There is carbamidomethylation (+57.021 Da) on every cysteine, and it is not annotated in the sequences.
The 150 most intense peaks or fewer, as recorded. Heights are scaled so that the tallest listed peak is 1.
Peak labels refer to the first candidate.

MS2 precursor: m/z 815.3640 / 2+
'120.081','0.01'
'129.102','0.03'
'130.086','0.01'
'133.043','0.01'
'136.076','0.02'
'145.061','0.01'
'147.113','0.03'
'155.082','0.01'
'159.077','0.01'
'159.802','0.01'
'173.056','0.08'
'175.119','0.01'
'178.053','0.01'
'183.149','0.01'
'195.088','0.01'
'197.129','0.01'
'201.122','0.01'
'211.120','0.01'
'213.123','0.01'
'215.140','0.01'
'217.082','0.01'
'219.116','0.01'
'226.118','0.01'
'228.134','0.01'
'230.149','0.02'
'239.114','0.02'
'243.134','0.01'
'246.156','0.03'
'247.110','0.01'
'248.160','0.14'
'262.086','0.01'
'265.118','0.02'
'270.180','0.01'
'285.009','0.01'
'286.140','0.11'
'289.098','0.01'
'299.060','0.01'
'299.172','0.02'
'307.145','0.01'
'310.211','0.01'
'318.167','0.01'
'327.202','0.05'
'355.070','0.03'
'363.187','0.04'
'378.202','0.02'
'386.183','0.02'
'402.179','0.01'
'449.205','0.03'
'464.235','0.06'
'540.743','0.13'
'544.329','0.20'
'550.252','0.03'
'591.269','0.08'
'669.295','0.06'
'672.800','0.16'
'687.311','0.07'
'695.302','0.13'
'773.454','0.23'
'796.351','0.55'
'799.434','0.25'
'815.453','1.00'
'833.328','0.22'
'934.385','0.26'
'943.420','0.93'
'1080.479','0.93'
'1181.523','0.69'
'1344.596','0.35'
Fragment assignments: 147.113 [y1]; 248.160 [y2]; 363.187 [y3]; 464.235 [y4]; 695.302 [y6]; 796.351 [y7]; 943.420 [y8]; 1080.479 [y9]; 540.743 [y9 2+]; 1181.523 [y10]; 591.269 [y10 2+]; 1344.596 [y11]; 672.800 [y11 2+]; 173.056 [b1]; 286.140 [b2]; 449.205 [b3]; 550.252 [b4]; 687.311 [b5]; 129.102 [y1-H2O]; 130.086 [y1-NH3]; 230.149 [y2-H2O]; 669.295 [b5-H2O]; 145.061 [a1]; 211.120 [internal-TH-CO]; 217.082 [internal-TD]; 239.114 [internal-TH]; 247.110 [internal-YT-H2O]; 262.086 [internal-TC]; 265.118 [internal-YT]; 378.202 [internal-IYT]; 386.183 [internal-THF]; 402.179 [internal-YTH]; 120.081 [Imm-F]; 133.043 [Imm-C(cam)]; 136.076 [Imm-Y]
Plausible peptides: {"(carb)-EIYTHFTCATDTK": 0.90}
PTMs: carbamylation on the N-terminus | Molecular formula: C70H104N18O25S | Matched intensity: 66% | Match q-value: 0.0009 | Order taken from the database: C8-A9

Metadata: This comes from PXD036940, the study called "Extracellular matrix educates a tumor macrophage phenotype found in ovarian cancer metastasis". The sample material stems from Homo sapiens. Experimental condition: clinical group: ovarian cancer metastasis; extract: ECM enrichment, urea solubilization, trypsin digest. For digestion, trypsin was used. Recorded on Q Exactive.